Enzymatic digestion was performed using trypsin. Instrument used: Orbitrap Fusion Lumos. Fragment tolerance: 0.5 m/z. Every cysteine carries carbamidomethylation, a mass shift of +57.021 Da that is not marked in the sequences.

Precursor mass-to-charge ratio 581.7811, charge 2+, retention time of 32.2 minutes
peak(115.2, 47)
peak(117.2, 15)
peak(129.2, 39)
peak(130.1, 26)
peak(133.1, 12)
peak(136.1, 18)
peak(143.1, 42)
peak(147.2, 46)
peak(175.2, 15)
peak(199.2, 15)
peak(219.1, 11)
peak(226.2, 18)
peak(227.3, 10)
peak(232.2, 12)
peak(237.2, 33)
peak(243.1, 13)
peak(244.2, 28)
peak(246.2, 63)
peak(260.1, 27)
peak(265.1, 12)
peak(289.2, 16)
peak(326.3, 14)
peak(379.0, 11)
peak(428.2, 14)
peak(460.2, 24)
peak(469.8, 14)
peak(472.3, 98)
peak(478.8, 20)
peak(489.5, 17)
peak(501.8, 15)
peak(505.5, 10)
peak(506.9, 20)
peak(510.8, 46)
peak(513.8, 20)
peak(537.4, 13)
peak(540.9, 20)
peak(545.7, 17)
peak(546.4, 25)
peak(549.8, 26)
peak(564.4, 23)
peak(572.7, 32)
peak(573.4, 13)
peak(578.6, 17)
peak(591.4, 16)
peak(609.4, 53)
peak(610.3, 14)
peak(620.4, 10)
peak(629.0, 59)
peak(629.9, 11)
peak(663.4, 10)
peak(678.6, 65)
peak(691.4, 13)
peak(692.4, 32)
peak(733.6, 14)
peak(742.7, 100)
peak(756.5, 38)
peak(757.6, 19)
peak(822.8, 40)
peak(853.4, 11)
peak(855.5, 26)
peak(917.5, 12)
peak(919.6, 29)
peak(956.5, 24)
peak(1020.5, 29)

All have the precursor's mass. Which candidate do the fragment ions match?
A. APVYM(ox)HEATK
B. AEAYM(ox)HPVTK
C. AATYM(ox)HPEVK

Chosen: C (AATYM(ox)HPEVK).

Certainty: 99%
Peak labels: a2 (115.2) | y1-H2O (129.2) | Imm-Y (136.1) | b2 (143.1) | y1 (147.2) | b3-H2O (226.2) | b3 (244.2) | y2 (246.2) | y7++ (460.2) | y4 (472.3) | y8++ (510.8) | y9++ (546.4) | precursor-H2O++ (572.7) | y5-H2O (591.4) | y5 (609.4) | y5 isotope (610.3) | b6 (691.4) | y6 (756.5) | y6 isotope (757.6) | b8 (917.5) | y7 (919.6) | y8 (1020.5)